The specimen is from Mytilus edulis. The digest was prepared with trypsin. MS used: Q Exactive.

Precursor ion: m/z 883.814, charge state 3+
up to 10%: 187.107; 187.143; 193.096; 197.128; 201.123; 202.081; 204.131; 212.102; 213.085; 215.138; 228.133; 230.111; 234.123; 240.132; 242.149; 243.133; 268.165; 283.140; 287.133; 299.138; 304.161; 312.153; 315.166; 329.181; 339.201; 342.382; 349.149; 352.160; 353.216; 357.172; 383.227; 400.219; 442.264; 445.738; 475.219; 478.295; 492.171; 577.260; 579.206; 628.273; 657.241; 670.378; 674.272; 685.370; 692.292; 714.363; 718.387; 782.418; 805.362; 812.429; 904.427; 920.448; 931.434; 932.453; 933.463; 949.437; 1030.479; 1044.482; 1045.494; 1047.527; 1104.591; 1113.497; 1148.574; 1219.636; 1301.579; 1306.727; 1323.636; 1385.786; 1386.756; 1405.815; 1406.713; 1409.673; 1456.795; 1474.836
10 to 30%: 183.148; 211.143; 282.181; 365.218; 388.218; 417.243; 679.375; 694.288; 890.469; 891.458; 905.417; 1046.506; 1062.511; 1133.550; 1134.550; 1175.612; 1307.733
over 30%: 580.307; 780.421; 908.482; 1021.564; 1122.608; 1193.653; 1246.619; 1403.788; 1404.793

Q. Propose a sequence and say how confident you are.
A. ISNFDDLKELAPIATLQTVYLER (99%)

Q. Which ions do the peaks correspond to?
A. y(2) 304.161; y(3) 417.243; y(4) 580.307; y(5) 679.375; y(6) 780.421; y(7) 908.482; y(8) 1021.564; y(9) 1122.608; y(10) 1193.653; y(11) 1306.727; y(12) 1403.788; y(13) 1474.836; b(2) 201.123; b(3) 315.166; b(5) 577.260; b(6) 692.292; b(7) 805.362; b(8) 933.463; b(9) 1062.511; b(11) 1246.619; y(2)-NH3 287.133; y(3)-NH3 400.219; y(7)-H2O 890.469; y(7)-NH3 891.458; y(7)-H2O²⁺ 445.738; y(9)-H2O 1104.591; y(12)-H2O 1385.786; y(12)-NH3 1386.756; b(6)-H2O 674.272; b(9)-H2O 1044.482; b(9)-NH3 1045.494; internal PI-CO 183.148; internal TL-CO 187.143; internal TL-H2O 197.128; internal SN 202.081; internal PI 211.143; internal QT-H2O 212.102; internal TL 215.138; internal QT 230.111; internal LQ 242.149; internal EL 243.133; internal LAP 282.181; internal QTV 329.181; internal SNF 349.149; internal APIA 353.216; internal PIAT 383.227; internal KELA 442.264; internal NFDD 492.171; y(12) iso1 1404.793